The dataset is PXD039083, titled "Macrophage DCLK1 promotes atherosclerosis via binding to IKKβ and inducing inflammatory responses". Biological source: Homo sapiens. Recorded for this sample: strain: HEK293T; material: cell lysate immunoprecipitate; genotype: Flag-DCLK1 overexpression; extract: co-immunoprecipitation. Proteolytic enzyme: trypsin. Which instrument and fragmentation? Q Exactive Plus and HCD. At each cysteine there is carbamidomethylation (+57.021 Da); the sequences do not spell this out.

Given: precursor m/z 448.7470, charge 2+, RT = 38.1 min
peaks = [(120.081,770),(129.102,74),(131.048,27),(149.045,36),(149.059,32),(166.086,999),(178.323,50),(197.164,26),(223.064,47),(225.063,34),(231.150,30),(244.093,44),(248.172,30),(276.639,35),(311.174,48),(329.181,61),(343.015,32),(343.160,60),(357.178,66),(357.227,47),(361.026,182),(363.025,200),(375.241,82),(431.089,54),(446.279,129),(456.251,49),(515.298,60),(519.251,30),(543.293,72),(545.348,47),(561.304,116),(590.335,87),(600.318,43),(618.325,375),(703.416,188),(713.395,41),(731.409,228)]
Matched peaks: 166.086 -> y1+, 375.241 -> b3+, 446.279 -> b4+, 561.304 -> b5+, 618.325 -> b6+, 731.409 -> b7+, 357.227 -> b3-H2O+, 543.293 -> b5-H2O+, 600.318 -> b6-H2O+, 713.395 -> b7-H2O+, 248.172 -> a2+, 703.416 -> a7+, 244.093 -> int(ADG), 343.160 -> int(VADG), 357.178 -> int(ADGI), 120.081 -> imm(F)
Sequences that fit:
#1 KFVADGIF - almost certain
Theoretical neutral mass: 895.4804 Da | From protein: Small ribosomal subunit protein uS3 (RPS3, P23396) | Location: 10-17 | Organism: Homo sapiens | Measured neutral mass: 895.479 Da | Cleavage: one end was not made by the enzyme